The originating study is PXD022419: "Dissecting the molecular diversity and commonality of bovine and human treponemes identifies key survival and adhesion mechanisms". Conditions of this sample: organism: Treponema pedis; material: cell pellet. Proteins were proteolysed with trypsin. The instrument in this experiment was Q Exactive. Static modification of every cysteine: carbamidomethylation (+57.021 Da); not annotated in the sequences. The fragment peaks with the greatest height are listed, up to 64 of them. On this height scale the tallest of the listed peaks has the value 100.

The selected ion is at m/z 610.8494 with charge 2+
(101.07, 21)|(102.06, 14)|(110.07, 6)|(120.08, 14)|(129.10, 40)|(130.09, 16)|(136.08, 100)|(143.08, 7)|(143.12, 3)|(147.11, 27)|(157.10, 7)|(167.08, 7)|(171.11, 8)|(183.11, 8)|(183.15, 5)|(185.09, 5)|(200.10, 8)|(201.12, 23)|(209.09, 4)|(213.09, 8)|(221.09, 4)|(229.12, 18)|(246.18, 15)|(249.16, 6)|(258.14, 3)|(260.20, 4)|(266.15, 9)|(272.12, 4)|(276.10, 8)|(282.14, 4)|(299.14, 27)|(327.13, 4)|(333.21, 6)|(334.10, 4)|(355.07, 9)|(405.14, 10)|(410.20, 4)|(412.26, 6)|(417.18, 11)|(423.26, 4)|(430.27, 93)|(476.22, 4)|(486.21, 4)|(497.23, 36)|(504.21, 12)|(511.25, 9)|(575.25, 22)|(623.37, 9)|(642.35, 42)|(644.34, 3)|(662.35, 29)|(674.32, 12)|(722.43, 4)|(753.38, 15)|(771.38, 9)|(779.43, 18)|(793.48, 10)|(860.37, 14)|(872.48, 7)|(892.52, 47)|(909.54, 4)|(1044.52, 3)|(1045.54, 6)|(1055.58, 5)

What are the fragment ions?
Q immonium 101.07
a1 102.06
y1-H2O 129.10
y1-NH3 130.09
Y immonium 136.08
y1 147.11
a2 201.12
b2 229.12
internal-AVS 258.14
y2 260.20
b3-H2O 282.14
b4-H2O 410.20
y3 423.26
y5 623.37
y6 722.43
y7 793.48

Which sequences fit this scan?
EVAQAVSLYIK
How sure: high
Other candidates: none found
Probable second peptide in the scan: AGM(+15.99)EVAVIDGVEPDPSVK [z=3] - y2 246.18, b3 276.10, y3 333.21, b4 405.14, y4 430.27, b5 504.21, b6 575.25, y6 642.35, b7 674.32